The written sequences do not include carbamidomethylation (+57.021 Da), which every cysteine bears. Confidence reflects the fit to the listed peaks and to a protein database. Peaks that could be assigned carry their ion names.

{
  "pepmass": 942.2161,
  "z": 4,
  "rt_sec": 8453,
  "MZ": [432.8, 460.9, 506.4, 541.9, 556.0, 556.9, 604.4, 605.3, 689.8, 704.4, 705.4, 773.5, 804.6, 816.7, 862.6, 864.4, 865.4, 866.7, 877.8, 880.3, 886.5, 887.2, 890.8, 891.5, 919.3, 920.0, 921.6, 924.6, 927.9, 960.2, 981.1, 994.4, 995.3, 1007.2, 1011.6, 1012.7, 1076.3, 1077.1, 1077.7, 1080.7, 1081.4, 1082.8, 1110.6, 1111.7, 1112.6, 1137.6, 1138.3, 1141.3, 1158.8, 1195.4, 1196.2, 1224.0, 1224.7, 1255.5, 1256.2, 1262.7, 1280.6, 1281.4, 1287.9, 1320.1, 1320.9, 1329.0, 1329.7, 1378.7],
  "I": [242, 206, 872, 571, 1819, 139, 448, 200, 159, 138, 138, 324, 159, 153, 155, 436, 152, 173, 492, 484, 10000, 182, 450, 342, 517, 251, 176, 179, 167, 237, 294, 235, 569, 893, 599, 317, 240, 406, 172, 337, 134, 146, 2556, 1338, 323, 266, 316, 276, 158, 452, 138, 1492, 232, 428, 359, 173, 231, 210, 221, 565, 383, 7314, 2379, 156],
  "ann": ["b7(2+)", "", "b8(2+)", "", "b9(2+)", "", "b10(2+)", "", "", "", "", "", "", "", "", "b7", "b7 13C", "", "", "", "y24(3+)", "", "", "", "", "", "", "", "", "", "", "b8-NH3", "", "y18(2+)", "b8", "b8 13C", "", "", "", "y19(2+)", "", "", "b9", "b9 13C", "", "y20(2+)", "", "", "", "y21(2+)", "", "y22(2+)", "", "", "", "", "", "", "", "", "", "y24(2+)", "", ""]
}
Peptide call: RHPVDVCFVPIGDNFTMGIDDASYAINEFIKPK
Probability: 0.90
Alternatives: none found
Modifications: only the fixed ones | Theoretical neutral mass: 3764.8331 Da | Mass error: +0.6 ppm | Bonds covered: 9 of 32 | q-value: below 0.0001 | Protein: UPF0173 metal-dependent hydrolase NWMN_1601 (NWMN_1601, A6QHP1) | Residues: 157-189 | Organism: Staphylococcus aureus | Observed mass: 3764.835 Da | Order not shown by the fragments: R1-C7, T16-K33

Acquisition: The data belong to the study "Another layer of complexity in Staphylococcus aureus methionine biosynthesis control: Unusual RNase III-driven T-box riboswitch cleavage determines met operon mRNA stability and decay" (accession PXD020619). The sample material stems from Staphylococcus aureus subsp. aureus str. Newman. Protease: trypsin. MS2 fragmentation method: CID. The fragment scans are low resolution (about ±0.5 m/z).